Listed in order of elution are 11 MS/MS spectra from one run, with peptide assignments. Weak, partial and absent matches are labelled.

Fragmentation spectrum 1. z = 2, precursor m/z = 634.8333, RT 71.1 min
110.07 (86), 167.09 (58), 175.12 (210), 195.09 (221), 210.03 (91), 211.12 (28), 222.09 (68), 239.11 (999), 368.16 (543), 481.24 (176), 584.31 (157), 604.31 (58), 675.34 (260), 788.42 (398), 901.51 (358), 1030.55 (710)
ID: THEIIASNLDR
Confidence: very strong
Runners-up: n/a
Mods: none
Peak identities: imm. H 110.07; y1 175.12; a2 211.12; b2 239.11; b3 368.16; b4 481.24; y10²⁺ 584.31; y5 604.31; y6 675.34; y7 788.42; y8 901.51; y9 1030.55

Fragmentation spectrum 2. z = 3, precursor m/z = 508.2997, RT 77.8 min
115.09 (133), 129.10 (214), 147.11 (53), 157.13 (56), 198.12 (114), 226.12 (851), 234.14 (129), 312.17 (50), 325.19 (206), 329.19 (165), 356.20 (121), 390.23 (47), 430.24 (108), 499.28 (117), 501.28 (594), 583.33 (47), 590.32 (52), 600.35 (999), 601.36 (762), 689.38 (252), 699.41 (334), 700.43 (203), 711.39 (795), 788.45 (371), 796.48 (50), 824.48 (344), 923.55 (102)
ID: AIRNGAQIVVATPGR
Confidence: very strong
Runners-up: n/a
Mods: none
Peak identities: a2 157.13; y3-NH3 312.17; y3 329.19; b7²⁺ 356.20; y4 430.24; y5 501.28; b6 583.33; y6 600.35; y7 699.41; b7 711.39; a8 796.48; b8 824.48; b9 923.55

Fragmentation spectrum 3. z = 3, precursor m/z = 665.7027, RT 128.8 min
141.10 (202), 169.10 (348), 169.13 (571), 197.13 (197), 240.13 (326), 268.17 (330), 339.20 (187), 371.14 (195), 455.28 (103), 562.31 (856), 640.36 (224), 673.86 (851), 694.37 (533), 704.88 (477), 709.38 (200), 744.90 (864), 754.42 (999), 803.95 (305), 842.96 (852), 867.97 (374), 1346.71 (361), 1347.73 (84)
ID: AAPAPVAAPVEQAKPGFFAR
Confidence: strong
Runners-up: n/a
Mods: none
Peak identities: internal-AP-CO 141.10; internal-AP 169.10; internal-PV-CO 169.13; internal-PV 197.13; b3 240.13; internal-APV 268.17; internal-APVA 339.20; y12²⁺ 673.86; y6 694.37; y13²⁺ 709.38; y14²⁺ 744.90; y16²⁺ 842.96; y12 1346.71

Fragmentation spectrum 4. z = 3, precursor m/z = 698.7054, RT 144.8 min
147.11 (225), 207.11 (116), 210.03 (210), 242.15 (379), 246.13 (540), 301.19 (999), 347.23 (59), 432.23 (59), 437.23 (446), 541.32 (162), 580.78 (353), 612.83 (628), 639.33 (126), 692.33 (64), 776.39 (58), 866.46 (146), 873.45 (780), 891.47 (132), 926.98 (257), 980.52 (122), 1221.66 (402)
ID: AGLAEVRLPANEPGSSIMPGK
Confidence: moderate
Runners-up: AGIAEVRLPANEPGSSIMPGK, very weak
Peak identities for the first candidate: y1 147.11; b3 242.15; y3 301.19; y4 432.23; y9²⁺ 437.23; y8 776.39; y9 873.45; y17²⁺ 891.47; y18²⁺ 926.98; b12 1221.66

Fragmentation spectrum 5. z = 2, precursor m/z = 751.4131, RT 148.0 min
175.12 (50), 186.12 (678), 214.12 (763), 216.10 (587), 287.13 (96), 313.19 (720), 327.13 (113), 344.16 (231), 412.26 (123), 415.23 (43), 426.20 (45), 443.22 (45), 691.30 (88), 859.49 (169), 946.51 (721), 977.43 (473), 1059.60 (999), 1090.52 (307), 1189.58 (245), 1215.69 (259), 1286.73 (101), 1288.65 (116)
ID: TNAGVLSTEEIIVR
Confidence: weak
Runners-up: TNAGVISTEEIIVR, weak
Peak identities for the first candidate: y1 175.12; b2 216.10; b3 287.13; b4-NH3 327.13; b4 344.16; a5 415.23; b5-NH3 426.20; b5 443.22; y7 859.49; y8 946.51; y9 1059.60; y11 1215.69; y12 1286.73

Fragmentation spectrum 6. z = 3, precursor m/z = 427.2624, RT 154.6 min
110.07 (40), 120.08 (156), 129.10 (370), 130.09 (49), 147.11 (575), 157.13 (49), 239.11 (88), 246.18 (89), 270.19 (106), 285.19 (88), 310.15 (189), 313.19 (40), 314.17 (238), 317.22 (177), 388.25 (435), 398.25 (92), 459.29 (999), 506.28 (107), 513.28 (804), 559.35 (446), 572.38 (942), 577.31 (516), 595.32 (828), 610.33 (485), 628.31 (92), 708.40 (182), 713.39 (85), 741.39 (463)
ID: THALTAILAAGLK
Confidence: very strong
Runners-up: n/a
Mods: none
Peak identities: imm. H 110.07; y1-H2O 129.10; y1-NH3 130.09; y1 147.11; b2 239.11; b3 310.15; internal-LAAG 313.19; y3 317.22; y4 388.25; y5 459.29; b5-H2O 506.28; y6 572.38; b6-H2O 577.31; b6 595.32; b7 708.40

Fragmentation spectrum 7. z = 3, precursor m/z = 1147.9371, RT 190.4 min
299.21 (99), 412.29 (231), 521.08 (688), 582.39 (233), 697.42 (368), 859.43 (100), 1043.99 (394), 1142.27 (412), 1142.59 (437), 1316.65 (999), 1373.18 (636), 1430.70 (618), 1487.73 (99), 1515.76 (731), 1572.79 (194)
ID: GKIIGIDLGTTNSC(+57.02)VSILENGNVKVIENAEGAR
Confidence: weak
Runners-up: n/a
Peak identities: b3 299.21; b4 412.29; b6 582.39; b7 697.42; y8 859.43; precursor-NH3³⁺ 1142.27; y25²⁺ 1316.65; y26²⁺ 1373.18; y27²⁺ 1430.70; y29²⁺ 1515.76

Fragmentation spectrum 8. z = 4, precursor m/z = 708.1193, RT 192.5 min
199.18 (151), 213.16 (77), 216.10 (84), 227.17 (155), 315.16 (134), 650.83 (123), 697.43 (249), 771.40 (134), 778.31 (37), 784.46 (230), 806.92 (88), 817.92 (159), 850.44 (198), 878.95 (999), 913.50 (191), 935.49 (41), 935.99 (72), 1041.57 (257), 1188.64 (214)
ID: NTVIVMTSNLGSAQIQELVGDREAQR
Confidence: strong
Runners-up: n/a
Mods: none
Peak identities: internal-VI 213.16; b2 216.10; b3 315.16; y11²⁺ 650.83; y13²⁺ 771.40; y14²⁺ 806.92; y15²⁺ 850.44; y16²⁺ 878.95; y17²⁺ 935.49; y17²⁺+i 935.99

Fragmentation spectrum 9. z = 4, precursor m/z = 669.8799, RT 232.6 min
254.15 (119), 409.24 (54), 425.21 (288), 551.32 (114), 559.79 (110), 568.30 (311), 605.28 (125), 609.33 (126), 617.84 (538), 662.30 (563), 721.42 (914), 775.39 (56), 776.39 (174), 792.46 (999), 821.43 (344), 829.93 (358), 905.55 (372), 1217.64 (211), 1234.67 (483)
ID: QHPGRLDAIFVPVGGGGLIAGIAAYVK
Confidence: strong
Runners-up: n/a
Mods: none
Peak identities: internal-PVG 254.15; y3 409.24; internal-PVGGGG 425.21; y5 551.32; b10-NH3²⁺ 559.79; b10²⁺ 568.30; b11-NH3²⁺ 609.33; b11²⁺ 617.84; y7 721.42; y8 792.46; b17-NH3²⁺ 821.43; b17²⁺ 829.93; y9 905.55; b11-NH3 1217.64; b11 1234.67

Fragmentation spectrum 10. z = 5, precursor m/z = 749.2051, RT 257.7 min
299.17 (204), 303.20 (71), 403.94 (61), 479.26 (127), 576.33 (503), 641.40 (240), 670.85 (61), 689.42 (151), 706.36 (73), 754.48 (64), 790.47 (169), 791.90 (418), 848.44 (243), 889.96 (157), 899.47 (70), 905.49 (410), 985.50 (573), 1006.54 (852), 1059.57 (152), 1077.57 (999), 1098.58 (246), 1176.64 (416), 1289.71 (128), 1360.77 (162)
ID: TGTANLRDGVLGAGGAGNLTLGSTNIALVATDTLSSVVGK
Confidence: strong
Runners-up: n/a
Mods: none
Peak identities: internal-ANL 299.17; y3 303.20; y6 576.33; b15²⁺ 670.85; y7 689.42; b16²⁺ 706.36; y8 790.47; b18²⁺ 791.90; b19²⁺ 848.44; b20-H2O²⁺ 889.96; y9 905.49; b10 985.50; y10 1006.54; y11-H2O 1059.57; y11 1077.57; b11 1098.58; y12 1176.64; y13 1289.71; y14 1360.77

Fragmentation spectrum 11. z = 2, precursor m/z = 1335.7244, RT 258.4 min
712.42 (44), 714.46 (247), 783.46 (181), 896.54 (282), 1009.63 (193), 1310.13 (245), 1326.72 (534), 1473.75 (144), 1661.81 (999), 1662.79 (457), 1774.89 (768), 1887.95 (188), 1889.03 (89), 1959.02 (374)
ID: ELKDIIAILGMDELSEADKQLVAR
Confidence: strong
Runners-up: n/a
Mods: none
Peak identities: b6 712.42; y6 714.46; b7 783.46; b8 896.54; b9 1009.63; precursor-H2O²⁺ 1326.72; y13 1473.75; y15 1661.81; y16 1774.89; y18 1959.02

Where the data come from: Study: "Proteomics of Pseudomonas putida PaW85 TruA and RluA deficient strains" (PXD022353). Taxonomy: Pseudomonas putida KT2440. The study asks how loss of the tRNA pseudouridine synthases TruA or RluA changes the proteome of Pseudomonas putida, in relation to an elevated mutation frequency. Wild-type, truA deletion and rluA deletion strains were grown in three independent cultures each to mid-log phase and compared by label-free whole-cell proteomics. Recorded for this sample: strain: PaW85 (KT2440 isogenic); material: whole cells; genotype: truA deletion; medium: M9 glucose + casamino acids; time: mid-log phase. Enzyme used for proteolysis: trypsin. MS/MS acquired on LTQ Orbitrap XL.